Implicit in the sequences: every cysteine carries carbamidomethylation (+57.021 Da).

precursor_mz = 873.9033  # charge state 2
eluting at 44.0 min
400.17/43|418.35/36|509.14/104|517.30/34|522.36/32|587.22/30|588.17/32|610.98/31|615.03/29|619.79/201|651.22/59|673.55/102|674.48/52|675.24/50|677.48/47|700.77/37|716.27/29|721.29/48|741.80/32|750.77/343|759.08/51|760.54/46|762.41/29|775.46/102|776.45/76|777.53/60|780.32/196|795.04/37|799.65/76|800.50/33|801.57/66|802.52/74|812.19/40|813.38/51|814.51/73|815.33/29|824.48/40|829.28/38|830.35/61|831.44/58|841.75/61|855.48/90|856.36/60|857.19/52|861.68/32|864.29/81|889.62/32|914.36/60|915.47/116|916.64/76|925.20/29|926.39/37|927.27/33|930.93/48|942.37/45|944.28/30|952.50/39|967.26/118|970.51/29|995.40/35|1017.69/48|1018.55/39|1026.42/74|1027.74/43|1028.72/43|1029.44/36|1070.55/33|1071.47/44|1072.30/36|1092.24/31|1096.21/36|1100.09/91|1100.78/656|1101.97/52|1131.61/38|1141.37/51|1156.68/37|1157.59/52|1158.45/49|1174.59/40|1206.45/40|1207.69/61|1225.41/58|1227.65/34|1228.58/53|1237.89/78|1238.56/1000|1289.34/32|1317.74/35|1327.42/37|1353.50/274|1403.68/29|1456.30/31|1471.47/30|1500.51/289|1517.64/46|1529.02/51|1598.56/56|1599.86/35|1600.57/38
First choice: VFFDPDFVEEM(+15.99)VEK
Confidence in the match: 99%
Mods: oxidation on M11
Formula: C81H115N15O26S
Error: +3.6 ppm
Explained intensity: 39%
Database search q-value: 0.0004
Taxon: Acetobacterium wieringae
Neutral mass: 1745.792 Da
Order taken from the database: V1-F2, F7-V8, M11-V12
Peak assignments: 509.14 b4, 588.17 b5-H2O, 619.79 y10 2+, 651.22 y5, 721.29 b6, 750.77 y12 2+, 780.32 y6, 967.26 b8, 1026.42 y8, 1141.37 y9, 1225.41 b10, 1238.56 y10, 1353.50 y11, 1471.47 b12, 1500.51 y12, 1600.57 b13

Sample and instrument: Organisms in this study: Acetobacterium wieringae and Anaerotignum neopropionicum DSM 3847. Proteolysis was carried out with trypsin. The instrument in this experiment was LTQ Orbitrap; ions were fragmented by CID. Expect fragment mass errors of up to 0.5 m/z.